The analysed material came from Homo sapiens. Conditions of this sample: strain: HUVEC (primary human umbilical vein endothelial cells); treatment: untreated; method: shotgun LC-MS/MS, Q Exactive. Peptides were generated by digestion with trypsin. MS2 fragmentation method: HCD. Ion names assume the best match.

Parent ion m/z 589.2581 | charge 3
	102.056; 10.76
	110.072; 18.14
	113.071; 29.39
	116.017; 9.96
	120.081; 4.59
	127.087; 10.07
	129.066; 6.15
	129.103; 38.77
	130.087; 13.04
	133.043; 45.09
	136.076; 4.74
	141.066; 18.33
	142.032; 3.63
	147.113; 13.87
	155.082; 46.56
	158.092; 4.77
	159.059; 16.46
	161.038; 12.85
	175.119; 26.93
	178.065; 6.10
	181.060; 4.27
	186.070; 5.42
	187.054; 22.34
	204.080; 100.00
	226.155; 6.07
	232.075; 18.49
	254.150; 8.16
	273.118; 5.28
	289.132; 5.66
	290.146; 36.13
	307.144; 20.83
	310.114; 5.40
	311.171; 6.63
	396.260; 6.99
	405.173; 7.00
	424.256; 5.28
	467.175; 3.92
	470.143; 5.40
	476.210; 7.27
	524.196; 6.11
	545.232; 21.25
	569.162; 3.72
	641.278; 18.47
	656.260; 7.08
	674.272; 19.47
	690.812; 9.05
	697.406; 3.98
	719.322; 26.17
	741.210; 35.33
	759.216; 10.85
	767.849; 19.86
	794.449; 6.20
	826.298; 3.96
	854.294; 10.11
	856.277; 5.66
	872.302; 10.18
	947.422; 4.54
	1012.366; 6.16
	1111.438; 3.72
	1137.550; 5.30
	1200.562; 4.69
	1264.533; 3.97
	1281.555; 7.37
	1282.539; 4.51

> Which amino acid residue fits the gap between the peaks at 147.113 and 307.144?
Gap 160.031: cysteine (C) with carbamidomethylation, residue mass 160.031.

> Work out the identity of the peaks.
ion	m/z
a2+	204.080
a1+	133.043
y1-H2O+	129.103
y13++	719.322
y2+	307.144
y14++	767.849
b2+	232.075
y11++	641.278
y1+	147.113
y1-NH3+	130.087
y12++	690.812
int PGV	254.150
y11+	1281.555
int PGVG	311.171
y4+	524.196
y2-H2O+	289.132
y7+	856.277
int PGVGL	424.256
y11-NH3+	1264.533
y3+	467.175
y9+	1111.438

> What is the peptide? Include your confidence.
C[+57.0215]APGVGLVRDGC[+57.0215]GC[+57.0215]C[+57.0215]K 99%

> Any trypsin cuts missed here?
After R9; 1 in total.

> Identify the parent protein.
CCN family member 1 (CCN1, O00622), residues 39 to 54.

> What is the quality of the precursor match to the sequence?
Theoretical m/z 589.2582; mass error -0.2 ppm.

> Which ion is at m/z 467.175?
The signal at m/z 467.175 is annotated y3+: the last 3 residues (CCK), charge 1+.